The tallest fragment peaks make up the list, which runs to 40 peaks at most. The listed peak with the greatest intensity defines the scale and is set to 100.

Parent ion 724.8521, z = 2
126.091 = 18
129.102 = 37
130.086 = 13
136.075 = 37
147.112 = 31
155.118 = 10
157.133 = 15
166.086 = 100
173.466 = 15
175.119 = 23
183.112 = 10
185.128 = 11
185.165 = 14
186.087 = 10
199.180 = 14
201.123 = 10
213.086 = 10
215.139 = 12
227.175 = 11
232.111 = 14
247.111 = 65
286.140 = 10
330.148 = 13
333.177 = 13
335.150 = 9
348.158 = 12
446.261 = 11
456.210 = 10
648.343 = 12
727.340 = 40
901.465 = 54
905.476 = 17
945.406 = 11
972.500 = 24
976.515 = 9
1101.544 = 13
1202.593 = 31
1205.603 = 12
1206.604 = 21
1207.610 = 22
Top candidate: VM[+15.9949]TEAPTQELADK
Posterior probability: 0.99
Molecular formula: C60H101N15O24S; Error: +2.2 ppm; Share of listed intensity explained: 41%; Cleavages seen: 7 of 12; Precursor neutral mass: 1447.690 Da
Assigned peaks:
y1	147.112
y3	333.177
y4	446.261
y8	901.465
y9	972.500
y10	1101.544
y11	1202.593
b2	247.111
b3	348.158
y1-H2O	129.102
y1-NH3	130.086
b2-CH4SO	183.112
b3-H2O	330.148
int(PTQE)	456.210

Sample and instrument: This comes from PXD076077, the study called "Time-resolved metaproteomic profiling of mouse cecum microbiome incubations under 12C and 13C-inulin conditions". The protease here was trypsin. The instrument was Orbitrap Fusion, and the fragmentation method was HCD.